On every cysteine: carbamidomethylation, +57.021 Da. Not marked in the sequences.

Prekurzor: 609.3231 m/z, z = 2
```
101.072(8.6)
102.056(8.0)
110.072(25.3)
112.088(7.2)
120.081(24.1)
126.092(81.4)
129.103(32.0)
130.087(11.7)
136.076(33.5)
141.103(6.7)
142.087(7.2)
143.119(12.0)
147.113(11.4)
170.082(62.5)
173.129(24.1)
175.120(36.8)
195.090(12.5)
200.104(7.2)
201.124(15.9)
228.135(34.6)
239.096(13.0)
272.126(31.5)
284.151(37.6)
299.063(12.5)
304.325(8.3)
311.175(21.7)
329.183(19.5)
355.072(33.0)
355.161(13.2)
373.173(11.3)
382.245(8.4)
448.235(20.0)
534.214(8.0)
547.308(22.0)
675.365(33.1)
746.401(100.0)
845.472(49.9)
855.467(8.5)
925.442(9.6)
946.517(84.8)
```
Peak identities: y1 +R (175.120), y3 +CL (448.235), y4 +V (547.308), y5 +Q (675.365), y6 +A (746.401), y7 +V (845.472), y8 +T (946.517), b2 +GK[Malonyl] (272.126), b3 +T (373.173), b3-H2O (355.161), imm. Q (101.072), imm. R-NH3 (112.088)
ID: GK[Malonyl]TVAQVCLR
ID confidence: 0.50
Other contenders: GK[Malonyl]TVAQVCIR, 0.50
Measured neutral mass: 1216.632 Da

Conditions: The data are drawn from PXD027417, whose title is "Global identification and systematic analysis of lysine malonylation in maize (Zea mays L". Species sampled: Zea mays. Qualitative survey of lysine malonylation in maize young leaves. Leaf protein pooled from three plants was digested, fractionated and enriched with an anti-malonyllysine antibody, then analysed by LC-MS/MS to map malonylation sites; there is no comparison between conditions. Sample details: strain: Qingnong-11; material: young leaves; time: four-leaf stage; setting: greenhouse, 25 °C; extract: anti-malonyllysine antibody enrichment of tryptic peptides. Proteins were proteolysed with trypsin. Data were collected with HCD fragmentation on Q Exactive Plus.